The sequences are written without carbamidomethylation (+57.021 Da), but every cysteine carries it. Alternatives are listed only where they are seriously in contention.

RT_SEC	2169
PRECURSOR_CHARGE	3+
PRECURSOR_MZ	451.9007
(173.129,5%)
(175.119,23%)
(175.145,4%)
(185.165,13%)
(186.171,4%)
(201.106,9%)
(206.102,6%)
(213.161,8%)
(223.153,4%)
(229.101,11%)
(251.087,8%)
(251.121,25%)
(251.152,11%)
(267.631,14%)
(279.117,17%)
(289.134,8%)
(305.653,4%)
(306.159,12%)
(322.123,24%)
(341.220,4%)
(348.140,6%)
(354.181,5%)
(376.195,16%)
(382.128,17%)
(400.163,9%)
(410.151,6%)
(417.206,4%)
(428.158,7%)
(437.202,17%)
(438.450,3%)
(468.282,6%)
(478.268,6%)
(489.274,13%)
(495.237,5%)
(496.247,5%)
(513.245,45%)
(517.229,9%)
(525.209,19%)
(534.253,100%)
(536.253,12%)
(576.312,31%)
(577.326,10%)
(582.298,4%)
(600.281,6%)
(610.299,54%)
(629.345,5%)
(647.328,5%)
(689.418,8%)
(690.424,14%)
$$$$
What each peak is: 175.119 = y1+ +R; 306.159 = y2+ +M; 437.202 = y3+ +M; 534.253 = y4+ +P; 267.631 = y4++; 647.328 = y5+ +L; 251.152 = b2+ +IH; 513.245 = b4+ +FD; 610.299 = b5+ +P; 305.653 = b5++; 354.181 = b6++ +P; 289.134 = y2-NH3+; 517.229 = y4-NH3+; 495.237 = b4-H2O+; 223.153 = a2+; 201.106 = internal PM-CO; 229.101 = internal PM; 400.163 = internal HFD
Potential peptides:
* IHFDPPLPMMR	0.90
Chemical formula: C62H96N16O14S2
Bonds covered: 8 of 10
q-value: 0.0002
Protein match: Amine oxidase (MAOB, G9K9E7)
Stretches of unproven order: I1-H2, F3-D4

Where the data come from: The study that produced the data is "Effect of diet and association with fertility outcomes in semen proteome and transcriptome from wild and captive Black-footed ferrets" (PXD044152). Material from Mustela nigripes was analysed. Digestion protease: trypsin.